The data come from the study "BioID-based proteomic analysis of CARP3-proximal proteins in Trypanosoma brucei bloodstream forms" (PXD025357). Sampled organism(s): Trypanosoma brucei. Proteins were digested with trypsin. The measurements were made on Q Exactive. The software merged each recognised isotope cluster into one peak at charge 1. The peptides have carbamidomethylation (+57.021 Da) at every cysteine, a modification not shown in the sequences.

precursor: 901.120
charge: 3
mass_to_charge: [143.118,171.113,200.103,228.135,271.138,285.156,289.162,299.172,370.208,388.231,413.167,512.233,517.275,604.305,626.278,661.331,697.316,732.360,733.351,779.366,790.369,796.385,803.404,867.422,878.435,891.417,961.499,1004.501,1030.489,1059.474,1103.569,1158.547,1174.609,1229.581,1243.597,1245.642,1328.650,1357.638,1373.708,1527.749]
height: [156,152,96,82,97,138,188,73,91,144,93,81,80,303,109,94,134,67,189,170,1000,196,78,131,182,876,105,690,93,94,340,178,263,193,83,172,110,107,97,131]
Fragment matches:
- y3 +GGR, 289.16
- y4 +V, 388.23
- y5 +E, 517.28
- y6 +S, 604.31
- y7 +E, 733.35
- y8 +G, 790.37
- y9 +T, 891.42
- y10 +L, 1004.50
- y11 +V, 1103.57
- y12 +A, 1174.61
- y13 +A, 1245.64
- y14 +Q, 1373.71
- b2 +GI, 171.11
- b3 +N, 285.16
- b6 +PDE, 626.28
- b7 +A, 697.32
- b8 +V, 796.39
- b9 +A, 867.42
- b10 +Y, 1030.49
- b12 +GA, 1158.55
- b13 +A, 1229.58
- b14 +V, 1328.65
- b16 +QA, 1527.75
- a2, 143.12
- internal QA, 200.10
- internal IN, 228.14
- internal QAA, 271.14
- internal AVQ, 299.17
- internal AAVQ, 370.21
- internal PDEA, 413.17
- internal PDEAV, 512.23
Match: GINPDEAVAYGAAVQAAVLTGESEVGGR
Match confidence: confident, 99%
PTMs: none
Calculated mass: 2700.3355 Da
Share of listed intensity explained: 87%
Cleavages seen: 21 of 27
Protein match: Glucose-regulated protein 78, putative (Tb11.02.5450, Q384Q5)
Residues: 389-416
Organism: Trypanosoma brucei
Neutral mass: 2700.338 Da